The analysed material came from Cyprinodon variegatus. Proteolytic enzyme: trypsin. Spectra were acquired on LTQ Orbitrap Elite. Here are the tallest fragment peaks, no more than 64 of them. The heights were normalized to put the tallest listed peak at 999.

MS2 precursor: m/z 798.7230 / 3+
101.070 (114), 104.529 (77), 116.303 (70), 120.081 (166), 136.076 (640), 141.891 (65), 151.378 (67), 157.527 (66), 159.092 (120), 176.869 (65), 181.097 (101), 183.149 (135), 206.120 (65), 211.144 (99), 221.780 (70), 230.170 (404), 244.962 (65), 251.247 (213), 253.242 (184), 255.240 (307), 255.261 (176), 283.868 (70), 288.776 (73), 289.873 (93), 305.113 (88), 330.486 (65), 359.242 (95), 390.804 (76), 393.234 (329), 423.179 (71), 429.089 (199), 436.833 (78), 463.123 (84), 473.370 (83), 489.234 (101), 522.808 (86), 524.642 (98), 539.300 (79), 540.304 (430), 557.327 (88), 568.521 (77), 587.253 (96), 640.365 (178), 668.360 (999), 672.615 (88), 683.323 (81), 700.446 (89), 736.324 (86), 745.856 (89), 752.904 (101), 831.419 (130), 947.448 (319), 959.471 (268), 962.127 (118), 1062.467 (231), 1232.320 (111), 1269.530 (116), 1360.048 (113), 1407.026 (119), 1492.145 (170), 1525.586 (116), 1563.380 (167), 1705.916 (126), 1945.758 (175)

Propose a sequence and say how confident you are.
[+229.1629]-YFQYQPLYDWNQC[+57.0215]LAR
Confidence: very strong

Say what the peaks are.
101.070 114 imm. Q
104.529 77 ?
116.303 70 ?
120.081 166 imm. F
136.076 640 imm. Y
141.891 65 ?
151.378 67 ?
157.527 66 ?
159.092 120 imm. W
176.869 65 ?
181.097 101 ?
183.149 135 internal-PL-CO
206.120 65 ?
211.144 99 internal-PL
221.780 70 ?
230.170 404 tag ion
244.962 65 ?
251.247 213 ?
253.242 184 ?
255.240 307 ?
255.261 176 ?
283.868 70 ?
288.776 73 ?
289.873 93 ?
305.113 88 ?
330.486 65 ?
359.242 95 y3
390.804 76 ?
393.234 329 b1
423.179 71 ?
429.089 199 ?
436.833 78 ?
463.123 84 ?
473.370 83 ?
489.234 101 internal-PLYD
522.808 86 ?
524.642 98 ?
539.300 79 ?
540.304 430 b2
557.327 88 ?
568.521 77 ?
587.253 96 ?
640.365 178 a3
668.360 999 b3
672.615 88 ?
683.323 81 ?
700.446 89 ?
736.324 86 ?
745.856 89 ?
752.904 101 ?
831.419 130 b4
947.448 319 y7
959.471 268 b5
962.127 118 ?
1062.467 231 y8
1232.320 111 ?
1269.530 116 ?
1360.048 113 ?
1407.026 119 ?
1492.145 170 ?
1525.586 116 ?
1563.380 167 ?
1705.916 126 ?
1945.758 175 ?

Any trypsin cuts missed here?
No missed cleavages.

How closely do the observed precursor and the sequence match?
theoretical_mz=798.7228; error=+0.2 ppm.